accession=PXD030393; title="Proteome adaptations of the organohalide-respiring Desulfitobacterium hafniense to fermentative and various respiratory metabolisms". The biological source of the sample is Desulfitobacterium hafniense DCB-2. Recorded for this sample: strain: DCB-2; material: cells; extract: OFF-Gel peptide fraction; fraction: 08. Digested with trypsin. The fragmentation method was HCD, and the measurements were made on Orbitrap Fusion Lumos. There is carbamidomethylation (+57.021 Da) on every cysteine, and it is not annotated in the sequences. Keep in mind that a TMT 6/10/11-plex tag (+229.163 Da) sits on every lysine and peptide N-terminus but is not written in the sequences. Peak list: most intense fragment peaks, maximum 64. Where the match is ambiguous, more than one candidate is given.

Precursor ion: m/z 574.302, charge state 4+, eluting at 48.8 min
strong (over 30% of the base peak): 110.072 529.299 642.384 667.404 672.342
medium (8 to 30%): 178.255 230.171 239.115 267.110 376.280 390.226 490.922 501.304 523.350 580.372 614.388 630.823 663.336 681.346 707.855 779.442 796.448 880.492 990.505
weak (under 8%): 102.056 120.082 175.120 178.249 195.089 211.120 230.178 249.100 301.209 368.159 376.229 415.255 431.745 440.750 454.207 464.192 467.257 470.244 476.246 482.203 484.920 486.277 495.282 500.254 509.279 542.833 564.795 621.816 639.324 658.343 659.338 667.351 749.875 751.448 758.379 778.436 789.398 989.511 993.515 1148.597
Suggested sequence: ANNIHTHEGGTHESGFK - almost certain, 99%
PTMs: only the fixed ones
Monoisotopic mass: 2293.1605 Da
Bonds covered: 15 of 16
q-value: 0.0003
From protein: DNA gyrase subunit B (gyrB, B8FXX0)
Residues: 281-297
Neutral mass: 2293.179 Da
Peptide ends: one end was not made by the enzyme
Residues the ladder does not order: none
Peaks accounted for:
m/z 102.056: immonium E
m/z 110.072: immonium H
m/z 120.082: immonium F
m/z 211.120: int(HT-CO)
m/z 230.171: tag ion
m/z 239.115: int(HT)
m/z 249.100: int(HE-H2O)
m/z 267.110: int(HE)
m/z 301.209: b1
m/z 368.159: int(THE)
m/z 376.280: y1
m/z 390.226: b5(2+)
m/z 415.255: b2
m/z 431.745: b6-H2O(2+)
m/z 440.750: b6(2+)
m/z 467.257: y6(2+)
m/z 500.254: b12(3+)
m/z 501.304: a3
m/z 509.279: b7(2+)
m/z 523.350: y2
m/z 529.299: b3
m/z 564.795: b8-H2O(2+)
m/z 580.372: y3
m/z 614.388: a4
m/z 621.816: b10-H2O(2+)
m/z 630.823: b10(2+)
m/z 639.324: y10(2+)
m/z 642.384: b4
m/z 667.404: y4
m/z 672.342: b11-H2O(2+)
m/z 681.346: b11(2+)
m/z 707.855: y11(2+)
m/z 749.875: b12(2+)
m/z 751.448: a5
m/z 758.379: y12(2+)
m/z 778.436: y5-H2O
m/z 779.442: b5
m/z 796.448: y5
m/z 880.492: b6
m/z 1148.597: y9